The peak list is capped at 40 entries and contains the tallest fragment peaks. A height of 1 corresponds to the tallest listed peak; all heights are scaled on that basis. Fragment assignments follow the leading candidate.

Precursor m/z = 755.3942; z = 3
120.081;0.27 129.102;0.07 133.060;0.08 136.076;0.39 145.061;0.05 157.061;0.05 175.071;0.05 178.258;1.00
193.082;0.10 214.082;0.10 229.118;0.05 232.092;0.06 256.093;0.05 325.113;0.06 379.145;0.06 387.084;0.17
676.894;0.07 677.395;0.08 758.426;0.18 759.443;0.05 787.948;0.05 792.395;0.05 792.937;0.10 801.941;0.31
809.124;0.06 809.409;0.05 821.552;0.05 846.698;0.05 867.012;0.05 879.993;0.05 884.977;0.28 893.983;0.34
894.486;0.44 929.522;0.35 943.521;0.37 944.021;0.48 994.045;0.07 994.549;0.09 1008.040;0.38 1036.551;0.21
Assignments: 136.076 is imm(Y), 145.061 is internal GS, 175.071 is y(2)-H2O, 193.082 is y(2), 229.118 is internal VE, 232.092 is y(3)-H2O, 379.145 is y(4), 676.894 is b(12)^2, 677.395 is b(12)^2+i, 758.426 is b(13)^2, 792.395 is y(15)-H2O^2, 792.937 is b(14)-H2O^2, 801.941 is b(14)^2, 884.977 is b(16)-H2O^2, 893.983 is b(16)^2, 894.486 is b(16)^2+i, 943.521 is b(17)^2, 944.021 is b(17)^2+i, 1008.040 is b(18)^2, 1036.551 is b(19)^2
Match: RPQAPITGYRIVYSPSVEGSS 90%
Modifications: none | Monoisotopic mass: 2263.1597 Da | Error: +0.5 ppm | Share of listed intensity explained: 59% | Bonds covered: 7 of 20 | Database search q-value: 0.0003 | Source protein: Fibronectin (FN1, P02751) | Position in protein: 833-853 | Protein's organism: Homo sapiens | Neutral mass: 2263.161 Da

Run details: Species: Homo sapiens. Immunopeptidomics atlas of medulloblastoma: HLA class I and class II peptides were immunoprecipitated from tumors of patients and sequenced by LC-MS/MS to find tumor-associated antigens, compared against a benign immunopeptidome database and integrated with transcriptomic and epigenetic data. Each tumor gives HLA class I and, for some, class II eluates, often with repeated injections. Conditions of this sample: material: brain tumor tissue; clinical group: medulloblastoma; extract: HLA class II immunoprecipitation (Tü39 and L243). The peptides went into the measurement without being digested by a protease. Fragment spectra were generated by HCD and measured on Orbitrap Fusion Lumos.